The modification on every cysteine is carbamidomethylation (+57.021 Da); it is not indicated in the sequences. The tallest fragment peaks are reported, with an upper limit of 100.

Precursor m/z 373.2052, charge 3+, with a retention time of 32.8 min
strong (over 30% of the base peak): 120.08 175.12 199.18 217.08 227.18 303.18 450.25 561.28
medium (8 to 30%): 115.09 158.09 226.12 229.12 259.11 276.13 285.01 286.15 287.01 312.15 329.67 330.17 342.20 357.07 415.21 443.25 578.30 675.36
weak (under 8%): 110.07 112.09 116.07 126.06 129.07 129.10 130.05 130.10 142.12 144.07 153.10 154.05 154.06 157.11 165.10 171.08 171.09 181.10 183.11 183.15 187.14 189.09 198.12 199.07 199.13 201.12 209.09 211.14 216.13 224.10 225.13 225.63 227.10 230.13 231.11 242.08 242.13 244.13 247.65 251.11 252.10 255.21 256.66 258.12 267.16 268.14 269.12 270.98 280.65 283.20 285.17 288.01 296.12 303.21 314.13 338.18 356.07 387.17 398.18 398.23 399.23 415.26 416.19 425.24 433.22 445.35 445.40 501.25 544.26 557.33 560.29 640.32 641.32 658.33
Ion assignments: Imm-R-NH3 = 112.09, Imm-F = 120.08, y1-H2O = 157.11, y1-NH3 = 158.09, y1 = 175.12, internal DT-CO = 189.09, internal PQ-CO = 198.12, internal DT-H2O = 199.07, a2 = 199.18, internal ID-CO = 201.12, internal DT = 217.08, y3++ = 225.63, internal PQ = 226.12, b2 = 227.18, internal ID = 229.12, internal QF = 276.13, y2-H2O = 285.17, y2-NH3 = 286.15, internal DTP-H2O = 296.12, y2 = 303.18, internal IDT-H2O = 312.15, internal DTP = 314.13, y5-NH3++ = 329.67, internal IDT = 330.17, y5++ = 338.18, b3 = 342.20, a4 = 415.26, b4-H2O = 425.24, y3-NH3 = 433.22, b4 = 443.25, y3 = 450.25, internal PQFQ = 501.25, y4-H2O = 560.29, y4-NH3 = 561.28, y4 = 578.30, y5-NH3 = 658.33, y5 = 675.36
Peptide call: IIDTPQFQR - 0.99
Mods: none | Chemical formula: C50H80N14O15 | Intensity explained: 73% | Cleavages seen: 7 of 8 | Protein match: Deoxynucleoside triphosphate triphosphohydrolase SAMHD1 (SAMHD1, Q9Y3Z3) | Location: 135-143 | Order not shown by the fragments: none

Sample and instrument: Origin (species): Homo sapiens. Proteolysis: trypsin. Fragmentation mode: HCD.